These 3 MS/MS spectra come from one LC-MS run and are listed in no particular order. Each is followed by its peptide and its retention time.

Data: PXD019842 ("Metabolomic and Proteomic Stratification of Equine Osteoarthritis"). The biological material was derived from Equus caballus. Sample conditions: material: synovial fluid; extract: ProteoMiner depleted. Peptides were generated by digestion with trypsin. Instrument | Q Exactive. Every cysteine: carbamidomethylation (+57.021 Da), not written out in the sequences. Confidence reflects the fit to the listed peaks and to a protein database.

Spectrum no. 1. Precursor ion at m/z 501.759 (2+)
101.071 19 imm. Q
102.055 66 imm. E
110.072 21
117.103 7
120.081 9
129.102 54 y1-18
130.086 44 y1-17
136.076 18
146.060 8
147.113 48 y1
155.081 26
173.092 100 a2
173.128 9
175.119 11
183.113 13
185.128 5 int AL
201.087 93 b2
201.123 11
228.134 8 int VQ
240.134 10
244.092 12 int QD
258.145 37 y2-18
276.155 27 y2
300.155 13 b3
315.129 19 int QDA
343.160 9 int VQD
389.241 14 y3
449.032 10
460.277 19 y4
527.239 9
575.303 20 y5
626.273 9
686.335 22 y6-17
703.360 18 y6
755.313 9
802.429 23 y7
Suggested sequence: AEVQDALQ[Deamidated]K
Estimated probability: 0.99
Retention time: 31.0 min

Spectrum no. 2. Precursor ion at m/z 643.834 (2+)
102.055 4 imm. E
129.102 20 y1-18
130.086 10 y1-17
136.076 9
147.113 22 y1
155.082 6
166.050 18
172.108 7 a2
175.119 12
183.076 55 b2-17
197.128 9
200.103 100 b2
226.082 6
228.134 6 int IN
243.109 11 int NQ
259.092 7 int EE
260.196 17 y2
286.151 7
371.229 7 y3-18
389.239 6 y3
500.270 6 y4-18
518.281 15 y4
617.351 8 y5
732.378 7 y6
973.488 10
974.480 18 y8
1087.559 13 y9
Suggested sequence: AQINQN[Deamidated]VEELK
Estimated probability: 0.90
Not ruled out: AQIN[Deamidated]QNVEELK (0.05)
Retention time: 39.5 min

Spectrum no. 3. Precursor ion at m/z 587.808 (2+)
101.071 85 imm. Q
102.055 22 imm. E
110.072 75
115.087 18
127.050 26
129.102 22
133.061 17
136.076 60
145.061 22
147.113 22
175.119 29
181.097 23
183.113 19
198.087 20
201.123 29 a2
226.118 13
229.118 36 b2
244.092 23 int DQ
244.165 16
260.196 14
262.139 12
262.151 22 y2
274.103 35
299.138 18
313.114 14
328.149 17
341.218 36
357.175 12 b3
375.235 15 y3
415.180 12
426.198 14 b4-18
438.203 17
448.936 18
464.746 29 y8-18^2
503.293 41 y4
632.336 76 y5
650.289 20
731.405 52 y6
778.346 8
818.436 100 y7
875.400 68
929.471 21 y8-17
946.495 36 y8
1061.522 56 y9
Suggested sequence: IDQSVEQLRS
Estimated probability: 0.99
Retention time: 34.0 min